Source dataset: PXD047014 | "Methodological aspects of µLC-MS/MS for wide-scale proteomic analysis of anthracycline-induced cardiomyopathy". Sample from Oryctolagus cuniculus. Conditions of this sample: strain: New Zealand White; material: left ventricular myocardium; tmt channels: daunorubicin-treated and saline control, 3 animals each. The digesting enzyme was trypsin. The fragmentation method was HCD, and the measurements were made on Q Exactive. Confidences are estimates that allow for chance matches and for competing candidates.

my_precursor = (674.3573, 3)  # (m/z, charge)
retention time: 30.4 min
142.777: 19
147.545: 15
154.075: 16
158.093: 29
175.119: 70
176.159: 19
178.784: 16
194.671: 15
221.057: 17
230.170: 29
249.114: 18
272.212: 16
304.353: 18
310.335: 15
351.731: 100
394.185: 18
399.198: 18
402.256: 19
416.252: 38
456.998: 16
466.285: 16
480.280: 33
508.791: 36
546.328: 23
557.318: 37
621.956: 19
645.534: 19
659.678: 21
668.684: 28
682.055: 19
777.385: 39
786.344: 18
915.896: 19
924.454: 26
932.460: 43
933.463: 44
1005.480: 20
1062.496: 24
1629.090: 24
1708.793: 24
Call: [TMT6plex]-K[TMT6plex]DEQGPMGGTGSTAAR - probable, 90%
Modified residues: a TMT 6/10/11-plex tag on the N-terminus and a TMT 6/10/11-plex tag on K1 | Chemical formula: C77[13C]8H143N23[15N]2O29S | Precursor error: +4.3 ppm | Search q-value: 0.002 | Organism: Oryctolagus cuniculus | Measured neutral mass: 2020.050 Da | Residues whose order the peaks leave open: K1-D2, G8-A15
Fragment ions: 158.093: y1-17; 175.119: y1; 230.170: tag ion; 351.731: b2^2; 416.252: b3^2; 480.280: b4^2; 508.791: b5^2; 557.318: b6^2; 668.684: precursor-17^3; 777.385: y9; 1005.480: y11; 1062.496: y12